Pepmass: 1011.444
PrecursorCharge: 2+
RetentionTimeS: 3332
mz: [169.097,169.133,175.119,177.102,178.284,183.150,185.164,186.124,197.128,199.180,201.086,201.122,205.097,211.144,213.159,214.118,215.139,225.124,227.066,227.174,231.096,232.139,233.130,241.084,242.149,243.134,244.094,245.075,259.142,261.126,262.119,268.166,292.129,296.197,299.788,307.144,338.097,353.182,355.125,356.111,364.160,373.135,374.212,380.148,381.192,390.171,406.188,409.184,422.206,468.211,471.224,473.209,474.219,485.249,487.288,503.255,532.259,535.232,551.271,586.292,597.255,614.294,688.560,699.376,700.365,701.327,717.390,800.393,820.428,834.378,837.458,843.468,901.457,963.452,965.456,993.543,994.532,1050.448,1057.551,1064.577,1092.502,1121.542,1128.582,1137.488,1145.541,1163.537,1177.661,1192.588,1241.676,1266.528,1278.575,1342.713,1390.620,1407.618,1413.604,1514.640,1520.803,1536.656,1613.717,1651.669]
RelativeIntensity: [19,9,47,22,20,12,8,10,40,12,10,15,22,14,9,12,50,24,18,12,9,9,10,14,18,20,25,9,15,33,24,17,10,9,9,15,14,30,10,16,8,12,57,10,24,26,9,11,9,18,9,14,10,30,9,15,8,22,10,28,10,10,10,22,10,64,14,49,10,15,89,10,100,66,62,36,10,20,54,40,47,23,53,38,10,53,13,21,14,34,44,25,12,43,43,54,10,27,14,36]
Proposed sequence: GFGFVTFESSEAVEEAC[Carbamidomethyl]R - good
PTMs: carbamidomethylation on C17 | Molecular formula: C88H128N22O31S | Intensity explained: 17% | Bonds covered: 12 of 17 | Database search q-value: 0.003 | Observed mass: 2020.873 Da | Order not fixed by the main ion series: G1-F2, S10-E11, A12-E14, A16-C17
Interpreted peaks:
1514.640 y13
175.119 y1
1413.604 y12
1137.488 y10
1266.528 y11
262.119 b3
381.192 a4
205.097 b2
535.232 y4
177.102 a2
1050.448 y9
834.378 y7
1613.717 y14
409.184 b4
406.188 y3

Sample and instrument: The proteins had been digested by trypsin. The experiment used Orbitrap Fusion Lumos as its mass spectrometer.